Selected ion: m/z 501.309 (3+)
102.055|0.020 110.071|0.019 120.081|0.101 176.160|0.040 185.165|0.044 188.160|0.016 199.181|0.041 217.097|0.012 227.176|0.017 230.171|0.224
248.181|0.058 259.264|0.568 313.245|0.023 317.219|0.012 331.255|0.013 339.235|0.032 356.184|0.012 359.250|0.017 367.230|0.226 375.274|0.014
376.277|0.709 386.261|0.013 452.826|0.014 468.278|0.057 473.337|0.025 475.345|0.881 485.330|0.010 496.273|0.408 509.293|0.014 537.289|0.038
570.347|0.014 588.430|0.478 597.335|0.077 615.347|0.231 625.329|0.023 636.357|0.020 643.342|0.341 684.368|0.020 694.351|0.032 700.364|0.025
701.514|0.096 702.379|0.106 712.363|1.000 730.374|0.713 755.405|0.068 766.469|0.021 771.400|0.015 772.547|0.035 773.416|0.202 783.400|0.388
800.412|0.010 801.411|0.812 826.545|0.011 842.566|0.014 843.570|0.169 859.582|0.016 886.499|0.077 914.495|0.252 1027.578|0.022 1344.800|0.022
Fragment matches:
b4-H2O: 712.363
y2: 475.345
b5: 801.411
b4: 730.374
y1: 376.277
y3: 588.430
b2: 496.273
b5-H2O: 783.400
b3: 643.342
b6: 914.495
a3: 615.347
b1: 367.230
intact tag: 230.171
a5: 773.416
a4: 702.379
imm. F: 120.081
y4: 701.514
a6: 886.499
a2: 468.278
LL-CO internal: 199.181
y5: 772.547
a1: 339.235
b3-H2O: 625.329
b7: 1027.578
imm. E: 102.055
imm. H: 110.071
LL internal: 227.176
y1-NH3: 359.250
y6: 859.582
Likeliest peptide: [TMT6plex]-HEFSALLVK[TMT6plex] (confident)
PTMs: a TMT 6/10/11-plex tag on the N-terminus and a TMT 6/10/11-plex tag on K9; Intensity explained: 84%; Backbone bonds with an ion: 8 of 8; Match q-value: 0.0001; Source protein: 1-pyrroline-5-carboxylate dehydrogenase 2 (putC, P94391); Position in protein: 113-121

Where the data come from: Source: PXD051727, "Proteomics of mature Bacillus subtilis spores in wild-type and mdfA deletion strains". Taxonomy: Bacillus subtilis PY79. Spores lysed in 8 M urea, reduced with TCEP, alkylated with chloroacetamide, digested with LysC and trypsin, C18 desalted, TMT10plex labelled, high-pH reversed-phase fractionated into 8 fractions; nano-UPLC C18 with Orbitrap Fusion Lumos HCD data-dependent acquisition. The sample: strain: PY79; material: mature spores; extract: high pH reversed-phase peptide fraction; fraction: 6. Digestion of the proteins employed trypsin.